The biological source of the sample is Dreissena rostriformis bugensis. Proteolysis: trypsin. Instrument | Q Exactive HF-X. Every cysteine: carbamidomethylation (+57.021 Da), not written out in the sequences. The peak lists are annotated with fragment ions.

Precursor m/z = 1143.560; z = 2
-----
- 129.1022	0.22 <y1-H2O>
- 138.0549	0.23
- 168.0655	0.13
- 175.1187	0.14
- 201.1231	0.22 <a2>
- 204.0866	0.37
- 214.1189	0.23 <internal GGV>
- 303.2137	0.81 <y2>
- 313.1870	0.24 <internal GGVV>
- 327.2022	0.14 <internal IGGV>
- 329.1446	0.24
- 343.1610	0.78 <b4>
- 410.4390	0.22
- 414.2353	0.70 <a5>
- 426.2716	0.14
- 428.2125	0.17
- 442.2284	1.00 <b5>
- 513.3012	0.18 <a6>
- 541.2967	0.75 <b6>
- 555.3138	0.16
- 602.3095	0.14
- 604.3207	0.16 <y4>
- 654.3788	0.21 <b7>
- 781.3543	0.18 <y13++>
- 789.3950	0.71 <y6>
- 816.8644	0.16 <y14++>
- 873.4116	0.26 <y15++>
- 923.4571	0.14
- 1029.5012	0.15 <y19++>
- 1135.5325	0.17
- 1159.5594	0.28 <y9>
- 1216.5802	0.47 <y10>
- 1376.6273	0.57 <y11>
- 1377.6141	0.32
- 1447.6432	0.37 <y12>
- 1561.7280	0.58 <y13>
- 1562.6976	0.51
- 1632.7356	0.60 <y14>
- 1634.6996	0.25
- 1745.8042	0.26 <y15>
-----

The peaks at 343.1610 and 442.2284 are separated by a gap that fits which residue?
The gap equals 99.0674 and corresponds to valine (V), which has a residue mass of 99.0684.

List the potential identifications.
DIGGVVLANACGPCIGQWDRK (99%)

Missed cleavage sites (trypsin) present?
The missed-cleavage count is 1, with no cut after R20.

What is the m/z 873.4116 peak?
The ion observed at m/z 873.4116 is y15++. It represents the last 15 residues (LANACGPCIGQWDRK), charge 2+.